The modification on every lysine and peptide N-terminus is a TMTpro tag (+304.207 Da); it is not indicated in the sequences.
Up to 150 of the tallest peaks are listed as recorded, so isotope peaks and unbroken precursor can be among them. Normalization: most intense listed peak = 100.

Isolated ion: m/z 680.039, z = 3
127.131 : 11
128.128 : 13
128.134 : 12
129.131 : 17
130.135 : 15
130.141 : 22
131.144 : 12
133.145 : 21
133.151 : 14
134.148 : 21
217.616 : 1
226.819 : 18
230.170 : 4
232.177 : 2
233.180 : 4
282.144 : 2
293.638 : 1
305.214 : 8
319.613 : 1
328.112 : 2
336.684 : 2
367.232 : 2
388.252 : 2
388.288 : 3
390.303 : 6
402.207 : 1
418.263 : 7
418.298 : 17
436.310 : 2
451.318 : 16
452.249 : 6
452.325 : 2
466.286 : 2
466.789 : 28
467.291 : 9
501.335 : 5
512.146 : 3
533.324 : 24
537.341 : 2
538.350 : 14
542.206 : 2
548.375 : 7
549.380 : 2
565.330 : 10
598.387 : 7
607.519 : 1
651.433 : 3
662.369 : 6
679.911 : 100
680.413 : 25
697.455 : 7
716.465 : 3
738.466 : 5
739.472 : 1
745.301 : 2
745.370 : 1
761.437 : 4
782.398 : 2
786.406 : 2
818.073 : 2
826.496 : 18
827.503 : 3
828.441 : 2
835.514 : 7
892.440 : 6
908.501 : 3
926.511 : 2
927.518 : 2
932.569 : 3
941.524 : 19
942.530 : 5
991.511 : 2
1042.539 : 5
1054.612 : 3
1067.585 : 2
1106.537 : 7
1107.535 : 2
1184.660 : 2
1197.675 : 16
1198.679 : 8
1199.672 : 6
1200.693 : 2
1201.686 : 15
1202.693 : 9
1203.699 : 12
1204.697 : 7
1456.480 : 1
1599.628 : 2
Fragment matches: 127.131 reporter ion, 128.128 reporter ion, 128.134 reporter ion, 129.131 reporter ion, 130.135 reporter ion, 130.141 reporter ion, 131.144 reporter ion, 133.145 reporter ion, 133.151 reporter ion, 134.148 reporter ion, 282.144 internal PPS, 305.214 intact tag, 328.112 internal PDD, 418.263 y5^2, 451.318 y1, 452.249 b1, 452.325 y1+i, 466.789 y6^2, 467.291 y6^2+i, 501.335 b2-64, 537.341 a2, 538.350 y2, 542.206 internal PDDVD, 565.330 b2, 598.387 b3-64, 651.433 y3, 738.466 y4, 739.472 y4+i, 828.441 b5-64, 835.514 y5, 892.440 b5, 932.569 y6, 991.511 b6, 1042.539 b7-64, 1106.537 b7, 1107.535 b7+i
Proposed sequence: M(ox)LPDDVDPPSISK (99%)
Monoisotopic mass: 2037.0949 Da; Matched intensity: 45%; Cleavages seen: 10 of 12; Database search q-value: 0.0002; From protein: Acriflavin resistance protein (acrD, Q6MP63); Location: 118-130; Neutral mass: 2037.095 Da

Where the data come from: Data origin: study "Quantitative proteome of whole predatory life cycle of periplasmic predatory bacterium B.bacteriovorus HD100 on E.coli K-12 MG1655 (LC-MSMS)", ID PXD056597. Sample species: Bdellovibrio bacteriovorus HD100. Enzyme used for proteolysis: trypsin. Acquired on Orbitrap Fusion Lumos.